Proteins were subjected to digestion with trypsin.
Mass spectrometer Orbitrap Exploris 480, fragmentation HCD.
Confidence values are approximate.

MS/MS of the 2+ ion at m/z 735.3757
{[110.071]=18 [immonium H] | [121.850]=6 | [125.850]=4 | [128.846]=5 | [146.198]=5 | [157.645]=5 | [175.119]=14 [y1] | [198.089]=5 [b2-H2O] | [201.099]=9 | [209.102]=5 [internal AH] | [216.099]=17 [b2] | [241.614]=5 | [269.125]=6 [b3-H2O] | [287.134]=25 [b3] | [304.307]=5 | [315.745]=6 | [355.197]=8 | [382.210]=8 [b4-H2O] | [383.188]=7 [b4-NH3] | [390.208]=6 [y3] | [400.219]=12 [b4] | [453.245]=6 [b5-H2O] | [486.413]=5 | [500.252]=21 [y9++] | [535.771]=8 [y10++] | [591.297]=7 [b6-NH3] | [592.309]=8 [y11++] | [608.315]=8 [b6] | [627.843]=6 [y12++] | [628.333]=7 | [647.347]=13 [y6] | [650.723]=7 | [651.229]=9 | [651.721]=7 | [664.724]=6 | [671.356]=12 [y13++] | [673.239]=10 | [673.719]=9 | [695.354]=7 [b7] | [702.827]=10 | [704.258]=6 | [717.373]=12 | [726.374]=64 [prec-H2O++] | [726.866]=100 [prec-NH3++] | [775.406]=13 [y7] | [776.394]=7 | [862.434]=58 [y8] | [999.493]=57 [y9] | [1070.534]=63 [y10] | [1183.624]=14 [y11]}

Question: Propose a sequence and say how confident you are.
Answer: QSAIAHSQSGINTR (99%)

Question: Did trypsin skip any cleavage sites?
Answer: No missed cleavages.

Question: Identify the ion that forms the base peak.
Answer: Ion: prec-NH3++. m/z: 726.866. Corresponds to the whole peptide after loss of ammonia.